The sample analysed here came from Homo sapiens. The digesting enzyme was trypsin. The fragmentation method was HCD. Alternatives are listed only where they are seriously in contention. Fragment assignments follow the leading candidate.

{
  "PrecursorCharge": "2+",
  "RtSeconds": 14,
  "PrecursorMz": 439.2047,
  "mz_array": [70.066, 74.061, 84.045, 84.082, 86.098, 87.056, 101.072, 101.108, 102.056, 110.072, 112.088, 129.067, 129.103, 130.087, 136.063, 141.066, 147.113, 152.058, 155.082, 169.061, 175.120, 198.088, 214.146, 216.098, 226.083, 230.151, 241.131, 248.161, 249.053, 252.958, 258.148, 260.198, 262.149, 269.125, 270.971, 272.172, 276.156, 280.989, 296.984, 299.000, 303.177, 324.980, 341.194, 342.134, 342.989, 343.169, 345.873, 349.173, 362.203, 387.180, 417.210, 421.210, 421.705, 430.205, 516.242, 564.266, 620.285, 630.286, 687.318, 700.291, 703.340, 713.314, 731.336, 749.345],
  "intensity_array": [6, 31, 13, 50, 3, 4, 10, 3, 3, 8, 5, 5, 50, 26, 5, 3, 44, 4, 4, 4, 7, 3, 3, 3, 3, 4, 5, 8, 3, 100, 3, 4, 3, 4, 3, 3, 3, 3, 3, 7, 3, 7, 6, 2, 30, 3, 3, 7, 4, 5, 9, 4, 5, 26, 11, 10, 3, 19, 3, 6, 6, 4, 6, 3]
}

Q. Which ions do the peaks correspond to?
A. 147.11 is y1+, 349.17 is y3+, 564.27 is y5+, 749.35 is y8+, 129.10 is y1-H2O+, 130.09 is y1-NH3+, 731.34 is y8-H2O+, 169.06 is b2-NH3+, 226.08 is b3-NH3+, 101.07 is a1+, 430.21 is prec-H2O++, 198.09 is int. GAS-H2O, 216.10 is int. GAS, 84.05 is Imm-Q-NH3, 84.08 is Imm-K-NH3, 101.11 is Imm-K

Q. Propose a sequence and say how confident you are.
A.
  QGGASQSDK [strong, 95%]

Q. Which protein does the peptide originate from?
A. Solute carrier family 2, facilitated glucose transporter member 1 (SLC2A1, P11166), residues 469 to 477.

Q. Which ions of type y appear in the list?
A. y1, y3, y5 and y8.

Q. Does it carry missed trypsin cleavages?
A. Zero.